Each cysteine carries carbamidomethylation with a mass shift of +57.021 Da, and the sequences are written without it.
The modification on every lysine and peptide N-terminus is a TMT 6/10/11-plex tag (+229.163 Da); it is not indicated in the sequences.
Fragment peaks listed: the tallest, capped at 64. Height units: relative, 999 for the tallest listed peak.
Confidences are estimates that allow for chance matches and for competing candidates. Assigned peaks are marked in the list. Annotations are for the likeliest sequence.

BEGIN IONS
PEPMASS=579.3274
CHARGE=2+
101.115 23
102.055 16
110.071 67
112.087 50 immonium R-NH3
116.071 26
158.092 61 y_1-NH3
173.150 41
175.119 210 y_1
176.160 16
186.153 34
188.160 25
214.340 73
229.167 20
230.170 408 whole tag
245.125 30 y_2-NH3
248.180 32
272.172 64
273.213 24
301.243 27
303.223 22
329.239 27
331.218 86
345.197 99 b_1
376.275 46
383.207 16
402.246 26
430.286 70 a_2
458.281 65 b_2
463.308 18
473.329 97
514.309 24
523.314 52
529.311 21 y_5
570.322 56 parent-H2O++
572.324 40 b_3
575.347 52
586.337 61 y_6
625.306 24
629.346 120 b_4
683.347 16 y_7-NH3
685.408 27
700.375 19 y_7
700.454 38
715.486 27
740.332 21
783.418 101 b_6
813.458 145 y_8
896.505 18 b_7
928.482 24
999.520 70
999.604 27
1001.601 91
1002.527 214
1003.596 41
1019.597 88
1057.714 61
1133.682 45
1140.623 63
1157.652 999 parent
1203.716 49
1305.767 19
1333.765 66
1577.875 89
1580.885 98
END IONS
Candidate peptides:
1) DLNGPGLSR | 0.99
Molecular formula: C46[13C]4H85N14[15N]O16 | Precursor mass error: -0.1 ppm | Matched intensity: 55% | Backbone bonds with an ion: 7 of 8 | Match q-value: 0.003 | Protein match: Regulation of nuclear pre-mRNA domain-containing protein 2 (RPRD2, Q5VT52) | Residues: 1356-1364 | Observed mass: 1156.640 Da

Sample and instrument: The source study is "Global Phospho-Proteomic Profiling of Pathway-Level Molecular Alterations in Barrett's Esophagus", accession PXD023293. The sample originates from Homo sapiens. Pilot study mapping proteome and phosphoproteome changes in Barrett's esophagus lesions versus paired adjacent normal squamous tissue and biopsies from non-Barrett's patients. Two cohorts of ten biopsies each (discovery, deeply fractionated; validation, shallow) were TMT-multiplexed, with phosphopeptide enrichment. The sample: material: esophageal biopsy; multiplexed: Barrett's esophagus, paired adjacent normal and non-Barrett's control biopsies. The enzyme used for digestion was trypsin. These spectra were measured on Q Exactive HF-X. Where isotope peaks gave a fragment's charge, it was converted to its singly charged m/z.